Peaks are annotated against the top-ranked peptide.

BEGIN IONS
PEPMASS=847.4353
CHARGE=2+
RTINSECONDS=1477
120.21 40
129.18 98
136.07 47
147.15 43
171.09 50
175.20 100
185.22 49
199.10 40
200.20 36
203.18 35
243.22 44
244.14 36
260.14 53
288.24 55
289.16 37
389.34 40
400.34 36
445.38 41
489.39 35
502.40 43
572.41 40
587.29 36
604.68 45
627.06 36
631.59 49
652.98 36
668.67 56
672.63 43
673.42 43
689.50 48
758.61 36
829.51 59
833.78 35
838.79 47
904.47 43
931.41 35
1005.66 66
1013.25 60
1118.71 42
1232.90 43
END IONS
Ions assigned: {"147.15": "y1", "389.34": "y3", "502.40": "y4", "1005.66": "y9", "1118.71": "y10", "1232.90": "y11", "203.18": "b2", "689.50": "b6", "129.18": "y1-H2O", "185.22": "b2-H2O", "175.20": "a2", "838.79": "prec-H2O^2"}
Top candidate: AMMQNLSTESVINKK
Probability correct: 0.99
Competing matches: none
Mods: none
Calculated mass: 1692.8539 Da
Precursor error: +1.3 ppm
Intensity explained: 35%
Source protein: DNA-directed RNA polymerase subunit beta' (rpoC, P57145)
Residues: 696-710
Precursor neutral mass: 1692.856 Da

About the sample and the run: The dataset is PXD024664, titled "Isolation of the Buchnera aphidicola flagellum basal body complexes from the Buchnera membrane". This sample is of Buchnera aphidicola str. APS (Acyrthosiphon pisum) origin. Sample conditions: strain: APS (symbiont of Acyrthosiphon pisum); material: Buchnera cells isolated from pea aphids; host: Acyrthosiphon pisum line LSR1, 4th instar. The proteins were cleaved with trypsin. The mass spectrometer was Orbitrap Fusion. Fragment masses are of low resolution, good to about 0.5 m/z.